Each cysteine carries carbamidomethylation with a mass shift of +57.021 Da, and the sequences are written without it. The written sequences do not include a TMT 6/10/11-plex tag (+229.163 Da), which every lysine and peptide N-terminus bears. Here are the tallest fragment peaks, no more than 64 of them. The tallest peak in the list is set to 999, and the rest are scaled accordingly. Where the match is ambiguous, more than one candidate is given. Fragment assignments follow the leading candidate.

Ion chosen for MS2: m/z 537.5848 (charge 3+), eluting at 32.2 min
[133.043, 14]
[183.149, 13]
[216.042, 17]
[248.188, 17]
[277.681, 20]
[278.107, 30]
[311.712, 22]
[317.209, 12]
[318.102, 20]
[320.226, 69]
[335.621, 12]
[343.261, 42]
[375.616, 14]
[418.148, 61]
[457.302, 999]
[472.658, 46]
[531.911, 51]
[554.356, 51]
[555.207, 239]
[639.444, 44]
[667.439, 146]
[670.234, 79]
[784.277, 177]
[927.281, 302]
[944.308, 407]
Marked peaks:
133.043  C(cam) immonium
216.042  Y(ph) immonium
278.107  y3^2
335.621  y4^2
418.148  y2
457.302  b2
472.658  y6^2
531.911  precursor-NH3^3
554.356  b3
555.207  y3
639.444  a4
667.439  b4
670.234  y4
784.277  y5
927.281  y6-NH3
944.308  y6
Top hit: INPICNDHY[Phospho]R
Reliability: 99%
Close rivals: none
Formula: C63[13C]4H105N19[15N]O22PS | Precursor error: +3.1 ppm | Matched intensity: 92% | Cleavages seen: 7 of 9 | Source protein: Lymphokine-activated killer T-cell-originated protein kinase (PBK, Q96KB5) | Location: 66-75

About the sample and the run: The sample was prepared from Homo sapiens. Conditions of this sample: material: KRAS G12C lung cancer cell lines; genotype: KRAS G12C; extract: phosphotyrosine peptide enrichment (anti-pY-1000 and IMAC). Proteins were digested with trypsin. The experiment used Q Exactive as its mass spectrometer.